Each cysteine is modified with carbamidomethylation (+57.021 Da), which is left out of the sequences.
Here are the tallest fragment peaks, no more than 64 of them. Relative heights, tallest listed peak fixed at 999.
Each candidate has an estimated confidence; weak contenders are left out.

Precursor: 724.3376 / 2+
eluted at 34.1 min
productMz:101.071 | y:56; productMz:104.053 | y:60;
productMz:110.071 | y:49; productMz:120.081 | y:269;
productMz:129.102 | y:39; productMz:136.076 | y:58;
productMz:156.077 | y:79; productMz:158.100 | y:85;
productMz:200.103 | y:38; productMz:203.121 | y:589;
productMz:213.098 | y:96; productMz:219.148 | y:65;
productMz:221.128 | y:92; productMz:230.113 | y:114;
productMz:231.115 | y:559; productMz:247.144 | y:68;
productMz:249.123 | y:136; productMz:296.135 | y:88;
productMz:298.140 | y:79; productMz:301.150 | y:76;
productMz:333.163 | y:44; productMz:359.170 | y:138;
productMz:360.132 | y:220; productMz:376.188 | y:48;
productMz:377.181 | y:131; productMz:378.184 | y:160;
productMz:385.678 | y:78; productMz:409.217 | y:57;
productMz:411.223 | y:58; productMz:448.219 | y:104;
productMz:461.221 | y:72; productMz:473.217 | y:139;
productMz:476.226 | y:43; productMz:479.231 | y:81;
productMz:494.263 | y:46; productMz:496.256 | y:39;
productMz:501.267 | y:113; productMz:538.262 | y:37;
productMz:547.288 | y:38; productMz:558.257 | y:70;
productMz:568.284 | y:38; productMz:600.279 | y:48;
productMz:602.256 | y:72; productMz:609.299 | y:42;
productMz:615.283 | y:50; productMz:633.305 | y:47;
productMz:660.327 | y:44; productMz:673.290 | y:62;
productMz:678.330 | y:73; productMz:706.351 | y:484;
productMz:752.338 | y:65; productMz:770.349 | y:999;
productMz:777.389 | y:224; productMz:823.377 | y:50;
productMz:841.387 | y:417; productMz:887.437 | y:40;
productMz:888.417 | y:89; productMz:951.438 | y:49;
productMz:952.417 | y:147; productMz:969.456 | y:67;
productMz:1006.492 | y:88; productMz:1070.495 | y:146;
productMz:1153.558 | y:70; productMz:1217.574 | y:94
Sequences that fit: {"MVFTQAPAEIM[Oxidation]GH": "99%"}
Molecular formula: C63H98N16O19S2
Error: -2.0 ppm
Explained intensity: 90%
Bond coverage: 11 of 12
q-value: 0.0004
Order taken from the database: M1-V2
Assignments:
productMz:101.071 | y:56 | label:Q immonium; productMz:104.053 | y:60 | label:M immonium;
productMz:110.071 | y:49 | label:H immonium; productMz:120.081 | y:269 | label:F immonium;
productMz:129.102 | y:39 | label:?; productMz:136.076 | y:58 | label:?;
productMz:156.077 | y:79 | label:y1; productMz:158.100 | y:85 | label:?;
productMz:200.103 | y:38 | label:QA internal; productMz:203.121 | y:589 | label:a2;
productMz:213.098 | y:96 | label:y2; productMz:219.148 | y:65 | label:VF-CO internal;
productMz:221.128 | y:92 | label:FT-CO internal; productMz:230.113 | y:114 | label:TQ internal;
productMz:231.115 | y:559 | label:b2; productMz:247.144 | y:68 | label:VF internal;
productMz:249.123 | y:136 | label:FT internal; productMz:296.135 | y:88 | label:y3-CH4SO;
productMz:298.140 | y:79 | label:PAE internal; productMz:301.150 | y:76 | label:TQA internal;
productMz:333.163 | y:44 | label:?; productMz:359.170 | y:138 | label:FTQ-H2O internal;
productMz:360.132 | y:220 | label:y3; productMz:376.188 | y:48 | label:?;
productMz:377.181 | y:131 | label:FTQ internal; productMz:378.184 | y:160 | label:b3;
productMz:385.678 | y:78 | label:y7++; productMz:409.217 | y:57 | label:y4-CH4SO;
productMz:411.223 | y:58 | label:PAEI internal; productMz:448.219 | y:104 | label:FTQA internal;
productMz:461.221 | y:72 | label:b4-H2O; productMz:473.217 | y:139 | label:y4;
productMz:476.226 | y:43 | label:y9-H2O++; productMz:479.231 | y:81 | label:b4;
productMz:494.263 | y:46 | label:?; productMz:496.256 | y:39 | label:?;
productMz:501.267 | y:113 | label:?; productMz:538.262 | y:37 | label:y5-CH4SO;
productMz:547.288 | y:38 | label:?; productMz:558.257 | y:70 | label:PAEIM[Oxidation] internal;
productMz:568.284 | y:38 | label:?; productMz:600.279 | y:48 | label:y11-H2O++;
productMz:602.256 | y:72 | label:y5; productMz:609.299 | y:42 | label:y6-CH4SO;
productMz:615.283 | y:50 | label:PAEIM[Oxidation]G internal; productMz:633.305 | y:47 | label:?;
productMz:660.327 | y:44 | label:?; productMz:673.290 | y:62 | label:y6;
productMz:678.330 | y:73 | label:b6; productMz:706.351 | y:484 | label:y7-CH4SO;
productMz:752.338 | y:65 | label:y7-H2O; productMz:770.349 | y:999 | label:y7;
productMz:777.389 | y:224 | label:y8-CH4SO; productMz:823.377 | y:50 | label:y8-H2O;
productMz:841.387 | y:417 | label:y8; productMz:887.437 | y:40 | label:?;
productMz:888.417 | y:89 | label:?; productMz:951.438 | y:49 | label:y9-H2O;
productMz:952.417 | y:147 | label:y9-NH3; productMz:969.456 | y:67 | label:y9;
productMz:1006.492 | y:88 | label:y10-CH4SO; productMz:1070.495 | y:146 | label:y10;
productMz:1153.558 | y:70 | label:y11-CH4SO; productMz:1217.574 | y:94 | label:y11

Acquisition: Experimental condition: run type: standard; material: synthetic tryptic peptide pool. The peptide ions were fragmented by HCD; the mass spectrometer was Orbitrap Fusion ETD. No biological sample was used; the peptides were synthesised.